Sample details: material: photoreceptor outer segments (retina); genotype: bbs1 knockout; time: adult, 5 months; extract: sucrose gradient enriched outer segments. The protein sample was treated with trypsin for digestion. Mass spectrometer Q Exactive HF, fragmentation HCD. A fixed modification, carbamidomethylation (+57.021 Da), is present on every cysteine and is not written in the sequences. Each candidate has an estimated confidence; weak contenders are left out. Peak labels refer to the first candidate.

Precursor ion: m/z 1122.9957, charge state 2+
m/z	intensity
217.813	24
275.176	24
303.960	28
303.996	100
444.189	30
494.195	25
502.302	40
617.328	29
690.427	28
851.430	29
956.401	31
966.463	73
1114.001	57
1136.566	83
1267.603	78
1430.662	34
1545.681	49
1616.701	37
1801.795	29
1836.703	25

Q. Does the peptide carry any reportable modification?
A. None to report.

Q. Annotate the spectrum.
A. {"275.176": "y2 +QK", "502.302": "y4 +NI", "617.328": "y5 +D", "851.430": "y7 +SF", "966.463": "y8 +D", "1136.566": "y10 +GI", "1267.603": "y11 +M", "1430.662": "y12 +Y", "1545.681": "y13 +D", "1616.701": "y14 +A", "1801.795": "y16 +GQ", "444.189": "b3 +WEQ", "1114.001": "precursor-H2O 2+"}

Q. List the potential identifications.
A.
#1 WEQGQADYMGIDSFDNIQK | high, 99%

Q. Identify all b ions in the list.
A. b3.

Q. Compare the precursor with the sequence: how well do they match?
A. Theoretical m/z 1122.9970; mass error -1.1 ppm.

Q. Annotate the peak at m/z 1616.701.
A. The peak at m/z 1616.701 comes from y14, that is, the last 14 residues (ADYMGIDSFDNIQK), charge 1+.

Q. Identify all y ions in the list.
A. y2, y4, y5, y7, y8, y10, y11, y12, y13, y14 and y16.